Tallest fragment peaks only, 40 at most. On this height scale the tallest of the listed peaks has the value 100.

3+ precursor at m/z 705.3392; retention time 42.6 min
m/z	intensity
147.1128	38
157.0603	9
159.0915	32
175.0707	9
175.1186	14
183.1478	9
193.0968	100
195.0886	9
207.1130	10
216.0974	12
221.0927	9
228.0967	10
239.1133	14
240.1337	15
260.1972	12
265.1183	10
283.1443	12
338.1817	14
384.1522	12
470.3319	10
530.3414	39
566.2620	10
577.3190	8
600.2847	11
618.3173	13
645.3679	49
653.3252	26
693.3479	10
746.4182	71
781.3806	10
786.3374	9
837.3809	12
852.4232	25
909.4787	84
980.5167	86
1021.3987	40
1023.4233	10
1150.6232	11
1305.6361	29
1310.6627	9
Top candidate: GYYEKYC(cam)GIAYTDQVRK, 99%
Modifications: carbamidomethylation on C7 | Calculated monoisotopic mass: 2112.9939 Da | Mass error: +0.9 ppm | Share of listed intensity explained: 56% | Bonds covered: 10 of 16 | From protein: Uncharacterized protein (DPMN_121836, A0A9D4GNJ1) | Position in protein: 158-174 | Organism: Dreissena polymorpha | Neutral mass: 2112.996 Da | Residues whose order the peaks leave open: G1-Y2, E4-Y6, G8-I9, Q14-R16
Peaks accounted for:
ion	m/z
y1	147.1128
a2	193.0968
b2	221.0927
int(YT)	265.1183
b3	384.1522
y4	530.3414
y5	645.3679
y6	746.4182
y7	909.4787
y8	980.5167
y10	1150.6232
y11	1310.6627

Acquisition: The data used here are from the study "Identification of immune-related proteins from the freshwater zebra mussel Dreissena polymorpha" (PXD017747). Sampled organism(s): Dreissena polymorpha. The sample was digested using trypsin. Instrument used: Q Exactive HF.